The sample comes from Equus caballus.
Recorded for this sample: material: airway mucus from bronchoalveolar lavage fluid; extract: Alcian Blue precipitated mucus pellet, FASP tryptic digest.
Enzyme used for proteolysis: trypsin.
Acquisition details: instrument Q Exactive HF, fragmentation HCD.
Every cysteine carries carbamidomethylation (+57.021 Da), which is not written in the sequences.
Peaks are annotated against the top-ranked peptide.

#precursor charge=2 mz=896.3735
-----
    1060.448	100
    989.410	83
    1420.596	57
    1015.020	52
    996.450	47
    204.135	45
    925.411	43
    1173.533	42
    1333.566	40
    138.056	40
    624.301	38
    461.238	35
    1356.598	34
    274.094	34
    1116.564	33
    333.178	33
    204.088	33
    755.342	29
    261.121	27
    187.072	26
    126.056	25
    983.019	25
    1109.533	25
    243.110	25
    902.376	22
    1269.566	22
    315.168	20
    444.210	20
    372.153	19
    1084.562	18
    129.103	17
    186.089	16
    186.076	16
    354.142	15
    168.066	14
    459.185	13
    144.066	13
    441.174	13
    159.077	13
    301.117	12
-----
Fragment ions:
129.103  y1-H2O+
159.077  a2+
186.089  int GQ
187.072  b2+
204.135  y2+
301.117  int DGQ
315.168  y3-H2O+
333.178  y3+
354.142  b4-H2O+
372.153  b4+
441.174  b5-H2O+
444.210  y4-NH3+
459.185  b5+
461.238  y4+
624.301  y5+
755.342  y6+
902.376  y7+
925.411  y8-CH4SO+
989.410  y8+
996.450  y9-CH4SO+
1060.448  y9+
1109.533  y10-CH4SO+
1173.533  y10+
1269.566  y11-CH4SO+
1333.566  y11+
1356.598  y12-CH4SO+
1420.596  y12+
Ranking:
1) ADGQSCLASM[Oxidation]MYQEGK (confidence 95%)
Error: +2.8 ppm; Explained intensity: 71%; Cleavages seen: 12 of 15; Protein match: Antithrombin-III (SERPINC1, A0A9L0S3J2); Residues the ladder does not order: A1-D2, G3-Q4, G15-K16